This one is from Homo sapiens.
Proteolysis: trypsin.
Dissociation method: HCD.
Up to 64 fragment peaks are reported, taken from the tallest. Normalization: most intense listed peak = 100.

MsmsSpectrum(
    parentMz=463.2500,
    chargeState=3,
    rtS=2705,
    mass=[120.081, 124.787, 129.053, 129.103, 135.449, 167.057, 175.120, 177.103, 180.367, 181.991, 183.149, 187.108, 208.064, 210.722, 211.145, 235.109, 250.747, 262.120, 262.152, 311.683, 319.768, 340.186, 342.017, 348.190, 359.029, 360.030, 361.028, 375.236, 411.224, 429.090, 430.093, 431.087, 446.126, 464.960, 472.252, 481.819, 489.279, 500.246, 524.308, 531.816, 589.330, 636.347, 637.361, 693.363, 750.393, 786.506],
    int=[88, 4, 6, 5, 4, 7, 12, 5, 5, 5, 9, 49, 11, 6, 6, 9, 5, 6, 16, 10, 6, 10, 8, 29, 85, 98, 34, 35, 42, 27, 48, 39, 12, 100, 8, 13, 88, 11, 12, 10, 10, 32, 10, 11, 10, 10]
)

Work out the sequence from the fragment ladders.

The neutral mass calculated from the precursor m/z 463.2500 and charge 3+ is 1386.728 Da.

y series | from C-terminus | start H2O + H+ (19.018):
y1 175.120: +156.102 = R
y2 262.152: +87.032 = S
y3 375.236: +113.084 = L/I
y4 489.279: +114.043 = N
y5 636.347: +147.068 = F
y6 693.363: +57.016 = G
y7 750.393: +57.030 = G
From the last y ion up to MH+: 637.34 = an unresolved gap

b ladder from the N-terminus, baseline proton = 1.007:
b2 211.145: +210.138 = a gap that may be L/I + P (this step gives no order)
b3 340.186: +129.041 = E
b4 411.224: +71.038 = A
b5 524.308: +113.084 = L/I

Given the precursor mass, the b ion at 524.308 and the y ion at 750.393 break bonds that are 114.04 apart: N

Partial sequence: [210.138 Da]EALNGGFNLSR. L stands for leucine or isoleucine, which have the same mass.

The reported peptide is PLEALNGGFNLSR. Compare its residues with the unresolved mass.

PL accounts for the 210.138 gap (calc. 210.137).
The peptide's calculated mass is 1386.726 Da.

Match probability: 0.99
Peak identities: Imm-F = 120.081, y1 = 175.120, a2 = 183.149, b2 = 211.145, int. GGF = 262.120, y2 = 262.152, b3 = 340.186, y3 = 375.236, b4 = 411.224, y4-17 = 472.252, y4 = 489.279, b5 = 524.308, y5 = 636.347, y6 = 693.363, y7 = 750.393